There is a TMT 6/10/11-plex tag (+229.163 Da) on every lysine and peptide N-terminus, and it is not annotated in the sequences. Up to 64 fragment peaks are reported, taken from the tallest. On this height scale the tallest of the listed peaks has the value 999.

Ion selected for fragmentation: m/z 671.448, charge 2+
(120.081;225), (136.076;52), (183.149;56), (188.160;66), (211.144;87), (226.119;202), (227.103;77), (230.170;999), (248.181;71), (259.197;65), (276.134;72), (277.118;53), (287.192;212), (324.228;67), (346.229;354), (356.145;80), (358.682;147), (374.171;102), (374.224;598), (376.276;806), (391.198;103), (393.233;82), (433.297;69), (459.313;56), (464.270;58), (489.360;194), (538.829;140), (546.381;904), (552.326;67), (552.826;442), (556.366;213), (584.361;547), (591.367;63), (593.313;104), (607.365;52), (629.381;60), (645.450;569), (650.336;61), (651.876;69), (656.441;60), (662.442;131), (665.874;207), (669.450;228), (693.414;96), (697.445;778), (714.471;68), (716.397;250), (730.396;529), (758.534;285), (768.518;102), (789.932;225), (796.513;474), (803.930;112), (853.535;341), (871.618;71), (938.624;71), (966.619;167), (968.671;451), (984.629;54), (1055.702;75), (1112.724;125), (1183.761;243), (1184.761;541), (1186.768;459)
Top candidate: GSPLLVGIK
Assignment confidence: confident
Modifications: only the fixed ones | Theoretical neutral mass: 1340.8797 Da | Share of listed intensity explained: 61% | Bond coverage: 8 of 8 | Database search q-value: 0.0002 | Protein: glutamine--fructose-6-phosphate transaminase (isomerizing) (Gfat2, Q9VAW3) | Protein positions: 199-207 | Order taken from the database: none
Ions assigned:
- 183.149: int. PL-CO
- 211.144: int. PL
- 230.170: tag ion
- 259.197: a1
- 287.192: b1
- 324.228: int. PLL
- 346.229: a2
- 374.224: b2
- 376.276: y1
- 489.360: y2
- 546.381: y3
- 556.366: a4
- 584.361: b4
- 645.450: y4
- 662.442: parent-H2O²⁺
- 669.450: a5
- 697.445: b5
- 758.534: y5
- 768.518: a6
- 796.513: b6
- 853.535: b7
- 871.618: y6
- 938.624: a8
- 966.619: b8
- 968.671: y7
- 1055.702: y8

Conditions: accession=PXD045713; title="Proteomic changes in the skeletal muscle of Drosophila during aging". The origin of the sample is Drosophila melanogaster. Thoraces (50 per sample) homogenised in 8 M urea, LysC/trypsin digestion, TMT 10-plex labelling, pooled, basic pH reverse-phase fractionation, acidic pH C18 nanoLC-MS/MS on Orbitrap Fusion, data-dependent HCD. Conditions of this sample: run type: fraction series; strain: w1118; material: thorax (skeletal muscle), male; mixed conditions: age 1 week and 8 weeks; fraction: 12. Protein digestion was performed with trypsin. These are HCD spectra acquired on Orbitrap Fusion.